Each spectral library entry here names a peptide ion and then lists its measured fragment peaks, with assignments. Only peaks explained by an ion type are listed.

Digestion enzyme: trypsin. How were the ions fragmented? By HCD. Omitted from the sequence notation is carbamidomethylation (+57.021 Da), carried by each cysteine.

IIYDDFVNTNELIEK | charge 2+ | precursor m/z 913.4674
199.181 (I=1000) a(2)
227.176 (I=368) b(2)
276.156 (I=125) y(2)
394.125 (I=234) int YDD
960.494 (I=605) y(8)
1059.575 (I=171) y(9)
1206.630 (I=168) y(10)
1321.664 (I=251) y(11)
1436.718 (I=247) y(12)
1437.690 (I=167) b(12)
1599.746 (I=337) y(13)
How sure: 99%

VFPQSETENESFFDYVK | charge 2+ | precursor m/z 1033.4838
219.150 (I=695) a(2)
246.182 (I=473) y(2)
313.151 (I=389) int PQS
409.244 (I=306) y(3)
442.193 (I=264) int PQSE
671.340 (I=303) y(5)
901.895 (I=454) y(15)-NH3^2+
905.443 (I=436) y(7)
910.414 (I=707) y(15)^2+
910.910 (I=1000) y(15)^2+ M+1
1148.524 (I=438) y(9)
1277.558 (I=324) y(10)
1378.605 (I=551) y(11)
1594.701 (I=850) y(13)
1819.797 (I=309) y(15)
How sure: 90%

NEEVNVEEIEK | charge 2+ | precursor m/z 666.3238
147.113 (I=826) y(1)
216.098 (I=978) a(2)
226.082 (I=454) b(2)-H2O
244.093 (I=1000) b(2)
373.136 (I=664) b(3)
647.323 (I=344) y(5)
746.396 (I=266) y(6)
860.441 (I=670) y(7)
959.496 (I=354) y(8)
1088.543 (I=532) y(9)
How sure: 99%

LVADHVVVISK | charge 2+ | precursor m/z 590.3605
129.102 (I=458) y(1)-H2O
130.086 (I=210) y(1)-NH3
147.113 (I=392) y(1)
185.165 (I=1000) a(2)
213.160 (I=429) b(2)
216.135 (I=166) y(2)-H2O
234.145 (I=520) y(2)
423.199 (I=201) int VADH
484.285 (I=358) y(9)^2+
533.817 (I=221) y(10)^2+
635.355 (I=244) b(6)
734.421 (I=400) b(7)
833.488 (I=355) b(8)
967.559 (I=466) y(9)
How sure: 99%

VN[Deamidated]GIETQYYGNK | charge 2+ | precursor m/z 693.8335
145.061 (I=90) int N[Deamidated]G-CO
147.114 (I=238) y(1)
173.056 (I=105) int N[Deamidated]G
215.104 (I=223) b(2)
230.116 (I=100) int TQ
244.130 (I=94) a(3)
261.157 (I=212) y(2)
272.125 (I=160) b(3)
286.141 (I=355) int N[Deamidated]GI
318.178 (I=505) y(3)
415.186 (I=173) int N[Deamidated]GIE
481.240 (I=608) y(4)
644.307 (I=535) y(5)
772.370 (I=270) y(6)
873.411 (I=814) y(7)
984.452 (I=226) y(8)-H2O
1002.457 (I=1000) y(8)
1115.541 (I=162) y(9)
1172.566 (I=217) y(10)
1270.571 (I=123) y(11)-NH3
1287.586 (I=410) y(11)
1288.593 (I=441) y(11) M+1
How sure: 99%

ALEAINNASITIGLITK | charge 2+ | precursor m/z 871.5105
157.134 (I=649) a(2)
185.129 (I=683) b(2)
248.161 (I=304) y(2)
314.173 (I=505) b(3)
385.209 (I=1000) b(4)
531.347 (I=335) y(5)
745.492 (I=385) y(7)
945.600 (I=528) y(9)
1244.717 (I=594) y(12)
How sure: 99%